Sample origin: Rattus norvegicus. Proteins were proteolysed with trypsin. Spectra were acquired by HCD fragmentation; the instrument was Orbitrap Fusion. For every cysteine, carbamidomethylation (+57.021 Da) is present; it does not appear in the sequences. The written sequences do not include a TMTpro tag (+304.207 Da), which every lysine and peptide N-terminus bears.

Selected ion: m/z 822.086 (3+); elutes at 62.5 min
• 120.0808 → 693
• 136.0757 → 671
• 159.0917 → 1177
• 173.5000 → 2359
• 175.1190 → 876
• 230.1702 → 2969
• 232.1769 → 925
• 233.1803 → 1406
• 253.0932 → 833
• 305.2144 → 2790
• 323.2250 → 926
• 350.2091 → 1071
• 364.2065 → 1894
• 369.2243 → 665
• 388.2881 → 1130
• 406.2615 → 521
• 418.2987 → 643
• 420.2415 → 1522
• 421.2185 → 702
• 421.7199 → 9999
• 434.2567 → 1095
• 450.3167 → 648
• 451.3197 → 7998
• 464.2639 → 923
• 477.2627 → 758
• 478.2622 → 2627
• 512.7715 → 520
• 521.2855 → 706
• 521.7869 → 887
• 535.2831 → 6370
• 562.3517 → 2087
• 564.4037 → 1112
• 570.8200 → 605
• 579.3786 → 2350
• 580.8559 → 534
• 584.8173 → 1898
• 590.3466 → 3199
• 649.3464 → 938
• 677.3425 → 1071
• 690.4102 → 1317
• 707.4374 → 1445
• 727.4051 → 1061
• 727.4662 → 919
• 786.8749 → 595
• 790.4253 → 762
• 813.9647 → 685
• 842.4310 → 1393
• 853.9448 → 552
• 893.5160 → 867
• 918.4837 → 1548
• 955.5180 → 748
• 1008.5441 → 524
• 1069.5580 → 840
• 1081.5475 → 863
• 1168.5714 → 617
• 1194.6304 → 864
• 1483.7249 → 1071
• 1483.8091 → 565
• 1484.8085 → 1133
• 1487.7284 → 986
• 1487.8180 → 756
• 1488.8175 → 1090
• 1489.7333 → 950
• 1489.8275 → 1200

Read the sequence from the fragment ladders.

Precursor neutral mass is 2463.236 Da (m/z 822.086, charge state 3+).

Here is the y series, read from the C-terminus and starting from water plus a proton (19.018):
y1 451.3197: +432.3019 = K(+304.21)
y2 579.3786: +128.0589 = Q
y3 707.4374: +128.0588 = Q
y4 893.5160: +186.0786 = W
y5 1008.5441: +115.0281 = D
y6 1168.5714: +160.0273 = C(+57.02)
Difference between MH+ and the last y ion: 1295.67 = residues left unassigned

In the b series, reading runs from the N-terminus and begins at a proton (1.007):
b1 420.2415: +419.2342 = D with the terminal +304.21
b2 477.2627: +57.0212 = G
b3 590.3466: +113.0839 = L/I
b4 727.4051: +137.0585 = H
b5 842.4310: +115.0259 = D
b6 955.5180: +113.0870 = L/I
b7 1069.5580: +114.0400 = N

Between the cleavages of b 1069.5580 and y 1168.5714, by the precursor mass: 227.12 = a gap (could be A + R, or L/I + N, or Q + V, in either order)

Sequence with mass gaps: DGLHDLN<227.12>CDWQQK. Mass does not tell L from I, so L stands for either.

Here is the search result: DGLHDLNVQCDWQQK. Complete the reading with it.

227.12: VQ, 227.127 by calculation
Calculated mass 2463.246 Da; observed 2463.236 Da.

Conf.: near certain
Peak assignments: 159.09 is imm W | 253.09 is internal-HD | 305.21 is whole tag | 364.21 is b4 2+ | 420.24 is b1 | 421.72 is b5 2+ | 451.32 is y1 | 477.26 is b2 | 478.26 is b6 2+ | 535.28 is b7 2+ | 562.35 is a3 | 579.38 is y2 | 584.82 is b8 2+ | 590.35 is b3 | 690.41 is y3-NH3 | 707.44 is y3 | 727.41 is b4 | 842.43 is b5 | 893.52 is y4 | 955.52 is b6 | 1008.54 is y5 | 1069.56 is b7 | 1168.57 is y6